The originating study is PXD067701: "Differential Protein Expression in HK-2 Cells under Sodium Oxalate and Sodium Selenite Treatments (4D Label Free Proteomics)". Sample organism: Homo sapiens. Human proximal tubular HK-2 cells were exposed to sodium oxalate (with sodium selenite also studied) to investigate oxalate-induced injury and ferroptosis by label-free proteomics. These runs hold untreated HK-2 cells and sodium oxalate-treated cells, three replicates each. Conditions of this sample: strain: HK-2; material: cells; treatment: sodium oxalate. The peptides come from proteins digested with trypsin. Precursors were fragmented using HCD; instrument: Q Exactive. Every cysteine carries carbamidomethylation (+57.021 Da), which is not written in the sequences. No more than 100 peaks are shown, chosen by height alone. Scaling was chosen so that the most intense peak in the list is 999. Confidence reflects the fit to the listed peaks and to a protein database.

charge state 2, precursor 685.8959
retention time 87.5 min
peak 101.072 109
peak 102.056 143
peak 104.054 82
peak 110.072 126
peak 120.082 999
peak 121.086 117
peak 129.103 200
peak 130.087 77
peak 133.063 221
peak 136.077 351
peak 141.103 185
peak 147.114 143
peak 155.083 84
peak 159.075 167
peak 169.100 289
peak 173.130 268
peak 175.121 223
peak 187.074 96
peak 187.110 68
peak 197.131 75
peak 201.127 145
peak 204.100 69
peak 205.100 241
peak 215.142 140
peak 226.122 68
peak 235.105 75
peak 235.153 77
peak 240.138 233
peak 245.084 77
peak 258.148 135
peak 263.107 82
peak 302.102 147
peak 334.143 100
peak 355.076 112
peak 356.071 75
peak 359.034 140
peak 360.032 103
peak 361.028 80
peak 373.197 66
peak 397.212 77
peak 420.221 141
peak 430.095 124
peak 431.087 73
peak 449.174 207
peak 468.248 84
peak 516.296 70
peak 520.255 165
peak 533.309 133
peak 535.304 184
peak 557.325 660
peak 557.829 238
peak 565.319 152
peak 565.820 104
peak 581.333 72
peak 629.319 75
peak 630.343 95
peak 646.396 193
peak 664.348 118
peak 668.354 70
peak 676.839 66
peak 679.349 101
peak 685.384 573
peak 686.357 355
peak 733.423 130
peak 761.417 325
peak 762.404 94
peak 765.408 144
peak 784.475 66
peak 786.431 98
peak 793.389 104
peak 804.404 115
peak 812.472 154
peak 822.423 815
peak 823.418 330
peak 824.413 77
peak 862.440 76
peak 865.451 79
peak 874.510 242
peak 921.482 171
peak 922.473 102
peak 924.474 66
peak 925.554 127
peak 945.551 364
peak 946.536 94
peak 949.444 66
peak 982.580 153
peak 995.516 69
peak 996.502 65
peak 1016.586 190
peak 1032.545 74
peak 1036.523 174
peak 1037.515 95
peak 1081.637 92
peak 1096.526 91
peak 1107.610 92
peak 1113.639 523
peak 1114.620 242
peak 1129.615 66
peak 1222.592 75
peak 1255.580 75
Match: TGVPAALDLITSGR
Assignment confidence: 0.99
Modifications: none
Elemental formula: C59H103N17O20
Theoretical neutral mass: 1369.7565 Da
Bond coverage: 10 of 13
Organism: Homo sapiens
Precursor neutral mass: 1369.777 Da
Cleavage: one end was not made by the enzyme
Peak identities: 557.325 y11++, 1113.639 y11, 945.551 y9, 761.417 y7, 874.510 y8, 557.829 y11++ M+1, 240.138 b3-H2O, 175.121 y1, 646.396 y6, 1016.586 y10, 159.075 b2, 420.221 y4, 258.148 b3, 533.309 y5, 468.248 int. PAALD, 581.333 int. PAALDL